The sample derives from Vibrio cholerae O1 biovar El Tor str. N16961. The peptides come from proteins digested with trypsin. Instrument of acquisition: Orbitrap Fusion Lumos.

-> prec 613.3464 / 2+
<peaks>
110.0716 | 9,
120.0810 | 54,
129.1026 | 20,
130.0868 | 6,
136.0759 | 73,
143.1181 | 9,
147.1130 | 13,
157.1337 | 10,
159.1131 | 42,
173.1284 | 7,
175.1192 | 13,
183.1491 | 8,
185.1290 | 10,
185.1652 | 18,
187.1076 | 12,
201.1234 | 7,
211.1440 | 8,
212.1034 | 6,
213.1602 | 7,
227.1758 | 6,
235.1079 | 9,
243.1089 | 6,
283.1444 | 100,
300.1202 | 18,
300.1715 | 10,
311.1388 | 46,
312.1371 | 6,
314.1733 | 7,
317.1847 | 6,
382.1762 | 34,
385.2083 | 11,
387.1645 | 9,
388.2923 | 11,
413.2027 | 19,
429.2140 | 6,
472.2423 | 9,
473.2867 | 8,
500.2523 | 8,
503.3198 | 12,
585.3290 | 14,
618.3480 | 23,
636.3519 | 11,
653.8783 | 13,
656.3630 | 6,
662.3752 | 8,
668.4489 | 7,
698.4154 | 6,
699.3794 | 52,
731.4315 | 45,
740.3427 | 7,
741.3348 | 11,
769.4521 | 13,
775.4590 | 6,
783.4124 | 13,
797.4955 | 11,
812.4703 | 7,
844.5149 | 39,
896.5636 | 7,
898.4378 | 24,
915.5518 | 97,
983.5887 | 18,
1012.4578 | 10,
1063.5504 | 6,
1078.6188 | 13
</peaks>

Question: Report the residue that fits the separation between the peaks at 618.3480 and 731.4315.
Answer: Measured gap 113.0835 versus residue mass 113.0841: a match to leucine or isoleucine (L/I).

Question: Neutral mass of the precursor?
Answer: Computed: 1224.678 Da. Method: (m/z − 1.00728) × 2.

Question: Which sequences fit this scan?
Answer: {"FYALLDDKLK": "99%"}

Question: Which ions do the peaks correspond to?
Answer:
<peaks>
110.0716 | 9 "?",
120.0810 | 54 "imm(F)",
129.1026 | 20 "y1-H2O",
130.0868 | 6 "y1-NH3",
136.0759 | 73 "imm(Y)",
143.1181 | 9 "?",
147.1130 | 13 "y1",
157.1337 | 10 "internal AL-CO",
159.1131 | 42 "?",
173.1284 | 7 "?",
175.1192 | 13 "?",
183.1491 | 8 "?",
185.1290 | 10 "internal AL",
185.1652 | 18 "?",
187.1076 | 12 "?",
201.1234 | 7 "?",
211.1440 | 8 "?",
212.1034 | 6 "?",
213.1602 | 7 "?",
227.1758 | 6 "internal LL",
235.1079 | 9 "internal YA",
243.1089 | 6 "?",
283.1444 | 100 "a2",
300.1202 | 18 "?",
300.1715 | 10 "?",
311.1388 | 46 "b2",
312.1371 | 6 "?",
314.1733 | 7 "?",
317.1847 | 6 "?",
382.1762 | 34 "b3",
385.2083 | 11 "?",
387.1645 | 9 "?",
388.2923 | 11 "y3",
413.2027 | 19 "?",
429.2140 | 6 "?",
472.2423 | 9 "internal LDDK",
473.2867 | 8 "?",
500.2523 | 8 "?",
503.3198 | 12 "y4",
585.3290 | 14 "?",
618.3480 | 23 "y5",
636.3519 | 11 "?",
653.8783 | 13 "?",
656.3630 | 6 "?",
662.3752 | 8 "?",
668.4489 | 7 "?",
698.4154 | 6 "?",
699.3794 | 52 "?",
731.4315 | 45 "y6",
740.3427 | 7 "?",
741.3348 | 11 "?",
769.4521 | 13 "?",
775.4590 | 6 "?",
783.4124 | 13 "?",
797.4955 | 11 "?",
812.4703 | 7 "?",
844.5149 | 39 "y7",
896.5636 | 7 "?",
898.4378 | 24 "?",
915.5518 | 97 "y8",
983.5887 | 18 "?",
1012.4578 | 10 "?",
1063.5504 | 6 "?",
1078.6188 | 13 "y9"
</peaks>